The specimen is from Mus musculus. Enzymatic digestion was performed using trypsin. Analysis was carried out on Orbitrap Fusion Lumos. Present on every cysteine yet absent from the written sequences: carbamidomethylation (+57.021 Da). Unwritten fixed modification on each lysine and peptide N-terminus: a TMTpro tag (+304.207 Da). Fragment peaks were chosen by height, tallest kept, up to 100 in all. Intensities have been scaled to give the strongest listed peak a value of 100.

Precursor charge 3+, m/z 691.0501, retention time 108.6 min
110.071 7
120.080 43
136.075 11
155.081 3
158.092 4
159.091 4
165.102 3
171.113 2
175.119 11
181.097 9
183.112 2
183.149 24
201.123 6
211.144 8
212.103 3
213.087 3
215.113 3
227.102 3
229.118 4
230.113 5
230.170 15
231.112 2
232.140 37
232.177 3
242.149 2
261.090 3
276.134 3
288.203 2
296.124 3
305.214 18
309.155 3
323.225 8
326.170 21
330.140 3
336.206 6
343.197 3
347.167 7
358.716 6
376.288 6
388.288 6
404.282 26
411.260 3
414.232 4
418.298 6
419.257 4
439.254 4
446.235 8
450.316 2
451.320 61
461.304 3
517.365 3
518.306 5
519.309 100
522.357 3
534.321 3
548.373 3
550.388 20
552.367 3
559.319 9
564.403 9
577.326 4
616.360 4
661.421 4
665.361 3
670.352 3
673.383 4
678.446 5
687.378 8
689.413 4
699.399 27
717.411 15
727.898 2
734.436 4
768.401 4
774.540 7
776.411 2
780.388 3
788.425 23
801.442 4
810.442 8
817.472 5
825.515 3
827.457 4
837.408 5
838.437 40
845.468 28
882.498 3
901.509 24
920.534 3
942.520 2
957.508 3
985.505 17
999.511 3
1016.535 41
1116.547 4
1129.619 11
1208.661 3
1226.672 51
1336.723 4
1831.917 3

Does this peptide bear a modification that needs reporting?
Yes, this peptide carries deamidation on N14.

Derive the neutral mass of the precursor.
Neutral mass = 3 × (m/z − 1.00728) = 2070.128 Da.

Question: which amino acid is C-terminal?
That is arginine (R).

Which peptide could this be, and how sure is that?
VDPTQPIDLTQLVN[Deamidated]GR
Match probability: 99%

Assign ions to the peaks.
y1 = 175.119 | y2 = 232.140 | y3 = 347.167 | y4 = 446.235 | y5 = 559.319 | y6 = 687.378 | y7 = 788.425 | y8 = 901.509 | y9 = 1016.535 | y10 = 1129.619 | y11 = 1226.672 | b1 = 404.282 | b2 = 519.309 | b3 = 616.360 | b4 = 717.411 | b5 = 845.468 | b6 = 942.520 | y1-NH3 = 158.092 | y2-NH3 = 215.113 | y3-NH3 = 330.140 | y6-NH3 = 670.352 | y9-NH3 = 999.511 | y11-H2O = 1208.661 | y12-H2O = 1336.723 | y14-NH3++ = 768.401 | b4-H2O = 699.399 | b5-H2O = 827.457 | a1 = 376.288 | a4 = 689.413 | a5 = 817.472 | int. PI-CO = 183.149 | int. ID-CO = 201.123 | int. PI = 211.144 | int. TQ-H2O = 212.103 | int. DP = 213.087 | int. ID = 229.118 | int. TQ = 230.113 | int. QL = 242.149 | int. PID = 326.170 | int. LTQ = 343.197 | int. PIDL = 439.254 | cleaved tag = 305.214

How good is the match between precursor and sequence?
m/z calculated: 691.0500. Resulting error: +0.1 ppm.

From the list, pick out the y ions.
y1, y2, y3, y4, y5, y6, y7, y8, y9, y10 and y11.